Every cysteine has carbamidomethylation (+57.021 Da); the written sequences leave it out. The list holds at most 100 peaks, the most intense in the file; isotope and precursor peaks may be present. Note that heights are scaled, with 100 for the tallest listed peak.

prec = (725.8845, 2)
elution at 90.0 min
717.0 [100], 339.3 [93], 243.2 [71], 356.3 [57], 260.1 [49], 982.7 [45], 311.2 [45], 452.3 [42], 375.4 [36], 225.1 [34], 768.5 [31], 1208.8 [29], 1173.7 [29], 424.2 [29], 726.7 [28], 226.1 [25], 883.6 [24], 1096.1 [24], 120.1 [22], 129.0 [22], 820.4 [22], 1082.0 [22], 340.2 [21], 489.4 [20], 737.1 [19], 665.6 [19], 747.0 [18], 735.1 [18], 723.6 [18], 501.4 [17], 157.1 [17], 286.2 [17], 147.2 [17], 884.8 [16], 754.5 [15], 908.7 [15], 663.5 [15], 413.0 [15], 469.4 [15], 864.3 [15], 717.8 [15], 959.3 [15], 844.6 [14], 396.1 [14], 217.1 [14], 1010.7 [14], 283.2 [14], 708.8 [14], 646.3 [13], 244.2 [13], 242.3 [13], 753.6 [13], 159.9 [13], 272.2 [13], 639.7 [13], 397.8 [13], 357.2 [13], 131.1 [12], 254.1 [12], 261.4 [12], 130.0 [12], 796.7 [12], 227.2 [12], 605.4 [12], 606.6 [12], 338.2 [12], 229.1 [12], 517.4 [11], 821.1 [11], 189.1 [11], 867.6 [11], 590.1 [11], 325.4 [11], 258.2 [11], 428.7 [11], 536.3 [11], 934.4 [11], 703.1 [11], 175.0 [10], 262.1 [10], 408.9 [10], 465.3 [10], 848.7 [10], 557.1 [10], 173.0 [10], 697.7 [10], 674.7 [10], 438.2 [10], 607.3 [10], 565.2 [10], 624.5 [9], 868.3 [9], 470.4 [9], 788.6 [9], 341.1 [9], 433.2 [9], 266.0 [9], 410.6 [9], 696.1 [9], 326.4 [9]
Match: QNLLVDYMVDLK [firm]
Modified residues: none
Calculated monoisotopic mass: 1449.7538 Da
Mass error: +0.5 ppm
Backbone bonds with an ion: 9 of 11
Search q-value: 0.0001
Stretches of unproven order: Q1-N2, M8-V9
Peak annotations:
* 147.2 = y1
* 225.1 = b2-H2O
* 242.3 = y2-H2O
* 243.2 = b2
* 260.1 = y2
* 338.2 = b3-H2O
* 339.3 = b3-NH3
* 356.3 = b3
* 357.2 = b3 13C
* 375.4 = y3
* 452.3 = b4-NH3
* 469.4 = b4
* 605.4 = y5
* 717.0 = prec-H2O++
* 768.5 = y6
* 883.6 = y7
* 884.8 = y7 13C
* 982.7 = y8
* 1173.7 = b10-H2O
* 1208.8 = y10

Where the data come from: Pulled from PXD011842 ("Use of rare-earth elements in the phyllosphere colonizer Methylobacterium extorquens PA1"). The biological material was derived from Methylorubrum extorquens PA1. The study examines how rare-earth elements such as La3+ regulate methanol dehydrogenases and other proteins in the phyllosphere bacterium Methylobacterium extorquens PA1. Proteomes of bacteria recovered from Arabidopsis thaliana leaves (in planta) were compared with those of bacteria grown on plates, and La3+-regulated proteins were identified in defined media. Recorded for this sample: strain: PA1; material: bacterial cells. The proteins were cleaved with trypsin. Mass spectrometer: Orbitrap Fusion. Fragmentation method: HCD. Fragment masses are of low resolution, good to about 0.5 m/z.